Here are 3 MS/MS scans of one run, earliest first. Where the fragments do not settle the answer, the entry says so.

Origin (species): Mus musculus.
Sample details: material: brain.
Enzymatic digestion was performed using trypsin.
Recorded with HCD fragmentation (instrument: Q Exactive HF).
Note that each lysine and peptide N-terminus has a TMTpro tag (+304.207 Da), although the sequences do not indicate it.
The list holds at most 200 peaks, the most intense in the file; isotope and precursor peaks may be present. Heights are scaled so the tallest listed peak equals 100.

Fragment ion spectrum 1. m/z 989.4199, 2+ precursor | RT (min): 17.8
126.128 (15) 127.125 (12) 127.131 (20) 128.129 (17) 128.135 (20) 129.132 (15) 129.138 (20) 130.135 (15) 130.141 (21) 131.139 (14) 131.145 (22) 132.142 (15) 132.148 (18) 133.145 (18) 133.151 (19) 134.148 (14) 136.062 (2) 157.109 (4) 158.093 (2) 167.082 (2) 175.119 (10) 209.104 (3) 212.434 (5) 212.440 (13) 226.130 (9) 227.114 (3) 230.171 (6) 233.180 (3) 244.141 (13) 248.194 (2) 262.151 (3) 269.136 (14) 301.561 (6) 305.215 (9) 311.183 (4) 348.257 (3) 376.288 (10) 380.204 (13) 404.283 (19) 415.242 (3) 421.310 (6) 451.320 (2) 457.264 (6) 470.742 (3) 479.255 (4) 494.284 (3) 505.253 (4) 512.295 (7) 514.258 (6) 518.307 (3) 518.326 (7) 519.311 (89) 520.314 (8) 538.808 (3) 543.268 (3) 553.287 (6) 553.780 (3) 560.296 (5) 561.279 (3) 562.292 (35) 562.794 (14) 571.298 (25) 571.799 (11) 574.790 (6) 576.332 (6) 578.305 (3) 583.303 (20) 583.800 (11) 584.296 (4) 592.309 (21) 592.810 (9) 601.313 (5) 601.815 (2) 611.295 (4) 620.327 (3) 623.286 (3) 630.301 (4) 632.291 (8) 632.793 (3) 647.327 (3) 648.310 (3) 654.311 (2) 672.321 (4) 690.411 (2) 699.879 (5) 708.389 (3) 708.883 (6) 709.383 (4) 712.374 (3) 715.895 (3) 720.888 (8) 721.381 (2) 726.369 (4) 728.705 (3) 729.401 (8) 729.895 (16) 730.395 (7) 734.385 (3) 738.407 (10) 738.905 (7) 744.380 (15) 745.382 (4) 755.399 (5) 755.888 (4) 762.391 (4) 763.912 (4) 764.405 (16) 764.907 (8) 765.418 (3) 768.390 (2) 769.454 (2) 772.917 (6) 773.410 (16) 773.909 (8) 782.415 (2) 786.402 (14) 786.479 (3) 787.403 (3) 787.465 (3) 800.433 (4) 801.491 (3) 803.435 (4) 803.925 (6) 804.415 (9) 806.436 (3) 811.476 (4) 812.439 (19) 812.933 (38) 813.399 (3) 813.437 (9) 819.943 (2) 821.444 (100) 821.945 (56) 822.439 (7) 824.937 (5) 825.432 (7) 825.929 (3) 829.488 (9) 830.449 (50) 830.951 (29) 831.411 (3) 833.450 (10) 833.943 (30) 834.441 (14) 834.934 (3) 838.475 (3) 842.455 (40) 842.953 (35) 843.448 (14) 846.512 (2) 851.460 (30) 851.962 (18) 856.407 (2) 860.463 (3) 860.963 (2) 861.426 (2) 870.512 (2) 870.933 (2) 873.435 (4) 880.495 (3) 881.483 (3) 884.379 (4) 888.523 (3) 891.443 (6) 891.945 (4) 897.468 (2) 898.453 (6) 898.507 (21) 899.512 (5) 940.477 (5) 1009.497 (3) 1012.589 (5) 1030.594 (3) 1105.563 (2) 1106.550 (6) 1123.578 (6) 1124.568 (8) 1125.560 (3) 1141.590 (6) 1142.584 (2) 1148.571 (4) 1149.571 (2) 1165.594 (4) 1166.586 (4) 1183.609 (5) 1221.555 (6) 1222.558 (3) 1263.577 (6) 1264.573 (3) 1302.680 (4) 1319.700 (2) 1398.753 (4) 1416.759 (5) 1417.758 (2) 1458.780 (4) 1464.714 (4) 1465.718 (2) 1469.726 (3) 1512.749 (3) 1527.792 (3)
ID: VDGPRS(ph)PS(ph)YGRS(ph)R
Confidence: very likely, 90%
Calculated monoisotopic mass: 1976.8233 Da
Matched intensity: 28%
Taxon: Mus musculus
Neutral mass: 1976.825 Da
Marked peaks:
519.311 b2
131.145 reporter ion
130.141 reporter ion
898.507 b6-H3PO4
127.131 reporter ion
129.138 reporter ion
128.135 reporter ion
133.151 reporter ion
404.283 b1
133.145 reporter ion
132.148 reporter ion
128.129 reporter ion
130.135 reporter ion
129.132 reporter ion
126.128 reporter ion
132.142 reporter ion
131.139 reporter ion
134.148 reporter ion
244.141 y2-H3PO4
127.125 reporter ion
376.288 a1
175.119 y1
829.488 b5
305.215 whole tag
520.314 b2 isotope
576.332 b3
457.264 y4-H3PO4
899.512 b6-H3PO4 isotope
884.379 y7-H3PO4
157.109 y1-H2O
811.476 b5-H2O
801.491 a5
620.327 y5-H3PO4
158.093 y1-NH3

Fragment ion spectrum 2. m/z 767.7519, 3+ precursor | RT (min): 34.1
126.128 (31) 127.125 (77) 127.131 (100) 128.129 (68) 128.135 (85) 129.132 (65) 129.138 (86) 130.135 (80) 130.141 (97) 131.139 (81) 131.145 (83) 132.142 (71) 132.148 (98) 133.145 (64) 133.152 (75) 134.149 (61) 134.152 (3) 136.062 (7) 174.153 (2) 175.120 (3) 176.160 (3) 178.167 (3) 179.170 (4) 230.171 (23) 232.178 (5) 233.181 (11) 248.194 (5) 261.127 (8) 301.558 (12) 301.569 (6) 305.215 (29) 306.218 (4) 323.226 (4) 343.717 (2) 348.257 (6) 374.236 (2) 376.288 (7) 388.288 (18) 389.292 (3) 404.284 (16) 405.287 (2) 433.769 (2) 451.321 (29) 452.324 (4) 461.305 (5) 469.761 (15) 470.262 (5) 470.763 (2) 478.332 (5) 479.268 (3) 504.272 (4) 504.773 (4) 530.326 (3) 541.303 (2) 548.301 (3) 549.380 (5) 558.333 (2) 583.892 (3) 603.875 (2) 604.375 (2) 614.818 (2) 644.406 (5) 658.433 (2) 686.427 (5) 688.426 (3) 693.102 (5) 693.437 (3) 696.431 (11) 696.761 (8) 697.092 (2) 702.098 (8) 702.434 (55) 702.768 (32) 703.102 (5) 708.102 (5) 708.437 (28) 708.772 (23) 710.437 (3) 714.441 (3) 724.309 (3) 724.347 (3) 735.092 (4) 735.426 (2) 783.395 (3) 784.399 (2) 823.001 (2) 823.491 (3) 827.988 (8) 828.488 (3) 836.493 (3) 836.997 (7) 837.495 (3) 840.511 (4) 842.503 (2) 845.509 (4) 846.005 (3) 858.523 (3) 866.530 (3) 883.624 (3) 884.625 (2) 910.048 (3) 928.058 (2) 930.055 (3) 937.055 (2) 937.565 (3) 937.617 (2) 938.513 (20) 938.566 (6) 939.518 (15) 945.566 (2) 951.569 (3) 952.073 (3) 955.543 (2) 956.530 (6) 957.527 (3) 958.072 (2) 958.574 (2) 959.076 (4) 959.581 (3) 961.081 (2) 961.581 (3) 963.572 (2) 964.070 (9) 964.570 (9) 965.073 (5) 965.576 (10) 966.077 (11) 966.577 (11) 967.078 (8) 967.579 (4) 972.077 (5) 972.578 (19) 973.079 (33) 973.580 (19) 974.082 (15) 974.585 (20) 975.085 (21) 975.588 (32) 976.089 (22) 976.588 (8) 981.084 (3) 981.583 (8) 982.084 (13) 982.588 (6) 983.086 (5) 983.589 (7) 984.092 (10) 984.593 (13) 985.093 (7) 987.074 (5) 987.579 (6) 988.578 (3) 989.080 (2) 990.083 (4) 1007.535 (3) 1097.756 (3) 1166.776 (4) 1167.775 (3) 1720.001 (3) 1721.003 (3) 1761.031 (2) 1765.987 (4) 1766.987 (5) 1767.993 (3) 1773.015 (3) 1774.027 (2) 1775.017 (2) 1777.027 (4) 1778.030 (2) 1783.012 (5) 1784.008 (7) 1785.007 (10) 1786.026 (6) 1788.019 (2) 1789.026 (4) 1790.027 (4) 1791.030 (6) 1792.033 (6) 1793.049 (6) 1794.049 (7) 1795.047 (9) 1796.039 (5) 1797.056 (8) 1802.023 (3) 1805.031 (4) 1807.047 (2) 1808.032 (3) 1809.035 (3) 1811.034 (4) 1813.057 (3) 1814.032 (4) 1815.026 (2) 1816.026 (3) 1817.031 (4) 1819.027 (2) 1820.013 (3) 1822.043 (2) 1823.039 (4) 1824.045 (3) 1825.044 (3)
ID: VGS(ph)RHDS(ph)TLKK via the M+1 peak
Confidence: near certain, 98%
Calculated monoisotopic mass: 2299.2272 Da
Matched intensity: 59%
Taxon: Mus musculus
Neutral mass: 2300.234 Da (M+1 peak)
Marked peaks:
127.131 reporter ion
132.148 reporter ion
130.141 reporter ion
129.138 reporter ion
128.135 reporter ion
131.145 reporter ion
131.139 reporter ion
130.135 reporter ion
127.125 reporter ion
133.152 reporter ion
132.142 reporter ion
128.129 reporter ion
129.132 reporter ion
133.145 reporter ion
134.149 reporter ion
126.128 reporter ion
451.321 y1
305.215 whole tag
938.513 b6-H3PO4
404.284 b1
939.518 b6-H3PO4 isotope
469.761 b6-H3PO4++
376.288 a1
470.262 b6-H3PO4++ isotope
549.380 y4++
461.305 b2
686.427 b4-H3PO4
306.218 whole tag isotope
452.324 y1 isotope
1166.776 y5-H3PO4
1167.775 y5-H3PO4 isotope
883.624 y2
583.892 y5-H3PO4++
530.326 b3-H3PO4
134.152 reporter ion
823.491 b5-H3PO4
1097.756 y4
343.717 b4-H3PO4++
884.625 y2 isotope
405.287 b1 isotope
470.763 b6-H3PO4++ 2nd isotope

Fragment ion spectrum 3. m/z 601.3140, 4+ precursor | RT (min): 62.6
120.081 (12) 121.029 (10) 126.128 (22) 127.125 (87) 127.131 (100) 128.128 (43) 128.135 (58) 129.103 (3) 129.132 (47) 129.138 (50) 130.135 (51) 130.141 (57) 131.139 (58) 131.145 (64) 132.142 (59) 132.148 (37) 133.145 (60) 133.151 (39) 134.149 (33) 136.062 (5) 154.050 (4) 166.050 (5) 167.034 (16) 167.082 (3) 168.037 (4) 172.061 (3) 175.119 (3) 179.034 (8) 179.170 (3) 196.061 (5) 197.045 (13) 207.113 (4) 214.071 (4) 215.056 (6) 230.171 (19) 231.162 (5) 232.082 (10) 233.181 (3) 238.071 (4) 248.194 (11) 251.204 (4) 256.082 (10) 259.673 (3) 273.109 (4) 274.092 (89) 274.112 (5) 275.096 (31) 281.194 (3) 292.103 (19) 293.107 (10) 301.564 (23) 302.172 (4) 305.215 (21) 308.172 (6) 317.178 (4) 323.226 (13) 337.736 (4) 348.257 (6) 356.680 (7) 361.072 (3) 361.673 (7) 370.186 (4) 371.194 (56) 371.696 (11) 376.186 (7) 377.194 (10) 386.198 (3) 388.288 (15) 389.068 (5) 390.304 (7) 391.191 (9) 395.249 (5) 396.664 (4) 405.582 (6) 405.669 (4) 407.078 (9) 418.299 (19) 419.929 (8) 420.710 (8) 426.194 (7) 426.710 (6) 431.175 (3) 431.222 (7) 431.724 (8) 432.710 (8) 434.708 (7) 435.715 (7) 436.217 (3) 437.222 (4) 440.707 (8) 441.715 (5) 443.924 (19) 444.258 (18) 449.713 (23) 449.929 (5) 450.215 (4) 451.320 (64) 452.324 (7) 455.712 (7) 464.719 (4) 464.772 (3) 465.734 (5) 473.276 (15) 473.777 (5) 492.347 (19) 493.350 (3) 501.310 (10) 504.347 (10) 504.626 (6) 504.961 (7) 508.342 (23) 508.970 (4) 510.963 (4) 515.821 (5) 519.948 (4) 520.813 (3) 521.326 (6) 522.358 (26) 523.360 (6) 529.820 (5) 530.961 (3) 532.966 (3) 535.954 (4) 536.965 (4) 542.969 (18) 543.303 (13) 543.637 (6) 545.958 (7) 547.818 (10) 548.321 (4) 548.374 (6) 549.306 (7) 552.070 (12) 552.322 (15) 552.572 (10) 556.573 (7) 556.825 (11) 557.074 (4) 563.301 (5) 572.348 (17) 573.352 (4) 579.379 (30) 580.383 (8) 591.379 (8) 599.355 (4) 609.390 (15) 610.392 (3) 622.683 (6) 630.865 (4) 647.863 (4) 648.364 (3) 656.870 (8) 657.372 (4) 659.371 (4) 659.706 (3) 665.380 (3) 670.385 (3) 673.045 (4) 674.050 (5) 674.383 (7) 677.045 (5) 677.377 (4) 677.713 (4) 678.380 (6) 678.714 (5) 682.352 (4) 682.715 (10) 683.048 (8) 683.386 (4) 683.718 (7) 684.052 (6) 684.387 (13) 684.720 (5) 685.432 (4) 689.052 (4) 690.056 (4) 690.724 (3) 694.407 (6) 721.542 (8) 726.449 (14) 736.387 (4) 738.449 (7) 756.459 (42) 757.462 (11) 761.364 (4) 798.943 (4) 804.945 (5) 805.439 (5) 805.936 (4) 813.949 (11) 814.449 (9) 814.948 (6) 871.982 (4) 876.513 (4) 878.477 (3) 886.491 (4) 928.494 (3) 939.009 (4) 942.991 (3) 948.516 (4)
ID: RGALSSS(ph)LRDLS(ph)DAGK via the M+1 peak
Confidence: toss-up, 60%
Other candidates: RGALSS(ph)SLRDLS(ph)DAGK via the M+1 peak (long shot, 25%)
Taxon: Mus musculus
Neutral mass: 2401.227 Da (M+1 peak)
Marked peaks under the best match:
127.131 reporter ion
127.125 reporter ion
131.145 reporter ion
451.320 y1
133.145 reporter ion
132.142 reporter ion
131.139 reporter ion
128.135 reporter ion
130.141 reporter ion
130.135 reporter ion
129.138 reporter ion
129.132 reporter ion
128.128 reporter ion
133.151 reporter ion
132.148 reporter ion
134.149 reporter ion
579.379 y3
508.342 y2
126.128 reporter ion
305.215 whole tag
572.348 b3-NH3
473.276 b7-H3PO4++
501.310 b2-NH3
580.383 y3 isotope
452.324 y1 isotope
694.407 y4
473.777 b7-H3PO4++ isotope
395.249 b5++
231.162 b1++
529.820 b8-H3PO4++
573.352 b3-NH3 isotope
630.865 y9-H3PO4++
685.432 b4-NH3
259.673 b2++
665.380 b10-H3PO4++